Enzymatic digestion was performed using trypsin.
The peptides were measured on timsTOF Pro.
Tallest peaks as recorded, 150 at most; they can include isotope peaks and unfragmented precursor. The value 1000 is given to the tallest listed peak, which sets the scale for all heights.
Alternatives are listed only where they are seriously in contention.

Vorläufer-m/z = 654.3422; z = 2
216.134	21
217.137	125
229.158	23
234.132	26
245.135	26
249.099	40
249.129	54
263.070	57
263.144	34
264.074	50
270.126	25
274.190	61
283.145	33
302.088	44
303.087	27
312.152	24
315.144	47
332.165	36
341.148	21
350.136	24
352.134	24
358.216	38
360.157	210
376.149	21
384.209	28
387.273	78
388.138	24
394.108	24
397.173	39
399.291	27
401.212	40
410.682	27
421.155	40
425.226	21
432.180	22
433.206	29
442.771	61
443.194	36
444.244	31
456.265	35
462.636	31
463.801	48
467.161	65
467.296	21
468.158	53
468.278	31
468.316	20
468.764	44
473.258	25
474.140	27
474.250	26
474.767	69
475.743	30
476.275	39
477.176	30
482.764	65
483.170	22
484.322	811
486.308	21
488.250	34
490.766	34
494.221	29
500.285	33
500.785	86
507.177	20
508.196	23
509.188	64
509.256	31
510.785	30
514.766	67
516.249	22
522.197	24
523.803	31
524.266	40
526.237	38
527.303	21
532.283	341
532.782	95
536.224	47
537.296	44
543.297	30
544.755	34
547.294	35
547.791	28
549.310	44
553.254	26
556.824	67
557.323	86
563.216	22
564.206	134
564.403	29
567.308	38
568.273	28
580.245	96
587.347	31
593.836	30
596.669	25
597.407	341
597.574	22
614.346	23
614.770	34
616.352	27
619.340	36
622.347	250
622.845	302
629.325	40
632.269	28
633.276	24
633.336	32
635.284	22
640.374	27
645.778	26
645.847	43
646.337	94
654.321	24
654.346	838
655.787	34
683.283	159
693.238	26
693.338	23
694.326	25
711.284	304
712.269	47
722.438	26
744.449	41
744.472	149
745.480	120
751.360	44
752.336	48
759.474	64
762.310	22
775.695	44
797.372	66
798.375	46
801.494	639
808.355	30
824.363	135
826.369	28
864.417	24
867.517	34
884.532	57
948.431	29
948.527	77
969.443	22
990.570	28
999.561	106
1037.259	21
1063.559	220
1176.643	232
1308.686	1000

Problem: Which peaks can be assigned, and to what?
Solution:
654.346 p++
484.322 y4
801.494 y7
532.283 y9++
597.407 y5
711.284 b6
622.845 p-CH4SO++ iso1
622.347 p-CH4SO++
1176.643 y10
1063.559 y9
360.157 b3
683.283 a6
744.472 y6
824.363 b7
564.206 b5
217.137 a2
745.480 y6 iso1
999.561 y9-CH4SO
532.782 y9++ iso1
387.273 y3
948.527 y8
474.767 y8++
467.161 int(DM(+15.99)GF)
274.190 y2
442.771 y8-CH4SO++
263.070 int(DM(+15.99))
884.532 y8-CH4SO
332.165 a3
443.194 b4-CH4SO
500.285 y9-CH4SO++
245.135 b2
376.149 int(LDM(+15.99))
467.296 y4-NH3

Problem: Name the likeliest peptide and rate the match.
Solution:
1. MLDM(+15.99)GFLPIVR | 99%

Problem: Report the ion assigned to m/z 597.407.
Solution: The signal at m/z 597.407 is annotated y5: the last 5 residues (LPIVR), charge 1+.

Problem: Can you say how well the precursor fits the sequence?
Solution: Expected m/z 654.3462; deviation -6.0 ppm.

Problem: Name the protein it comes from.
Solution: DEAD/DEAH box helicase domain protein (Amuc_2025, B2UP64), residues 154 to 164.

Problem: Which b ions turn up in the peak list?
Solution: b2, b3, b5, b6 and b7.